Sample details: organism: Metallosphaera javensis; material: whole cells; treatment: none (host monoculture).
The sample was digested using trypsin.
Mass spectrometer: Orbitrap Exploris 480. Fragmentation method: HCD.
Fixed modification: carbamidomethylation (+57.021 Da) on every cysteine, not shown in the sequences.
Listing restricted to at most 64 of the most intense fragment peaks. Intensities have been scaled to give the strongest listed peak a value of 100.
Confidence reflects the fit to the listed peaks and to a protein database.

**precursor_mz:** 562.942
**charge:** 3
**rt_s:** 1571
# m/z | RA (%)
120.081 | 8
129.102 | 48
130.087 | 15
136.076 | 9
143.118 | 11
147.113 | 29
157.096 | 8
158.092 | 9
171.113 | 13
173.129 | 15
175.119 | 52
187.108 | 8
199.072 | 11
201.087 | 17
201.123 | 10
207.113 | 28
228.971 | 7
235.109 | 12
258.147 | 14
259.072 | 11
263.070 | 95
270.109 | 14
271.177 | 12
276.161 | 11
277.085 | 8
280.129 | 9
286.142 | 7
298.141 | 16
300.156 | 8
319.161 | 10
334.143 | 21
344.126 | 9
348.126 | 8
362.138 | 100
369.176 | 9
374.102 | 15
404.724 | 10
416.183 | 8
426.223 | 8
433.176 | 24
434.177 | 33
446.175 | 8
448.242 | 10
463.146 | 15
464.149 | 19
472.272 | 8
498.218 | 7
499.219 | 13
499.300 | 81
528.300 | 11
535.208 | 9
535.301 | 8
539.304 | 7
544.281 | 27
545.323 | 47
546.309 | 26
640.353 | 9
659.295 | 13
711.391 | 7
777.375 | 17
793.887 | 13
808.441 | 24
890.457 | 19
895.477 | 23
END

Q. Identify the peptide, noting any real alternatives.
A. LSEEM[Oxidation]SVSPATLHNR
Certainty: very high

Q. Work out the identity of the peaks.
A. 158.09 = y1-NH3+, 173.13 = a2+, 175.12 = y1+, 201.12 = b2+, 404.72 = y7++, 426.22 = y3+, 448.24 = y8++, 539.30 = y4+, 640.35 = y5+, 711.39 = y6+, 808.44 = y7+, 895.48 = y8+

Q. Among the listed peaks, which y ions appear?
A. y1, y3, y4, y5, y6, y7 and y8.

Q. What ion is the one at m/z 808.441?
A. The annotation at m/z 808.441 is y7+, which stands for the last 7 residues (PATLHNR), charge 1+.

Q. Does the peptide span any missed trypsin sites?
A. Zero missed sites.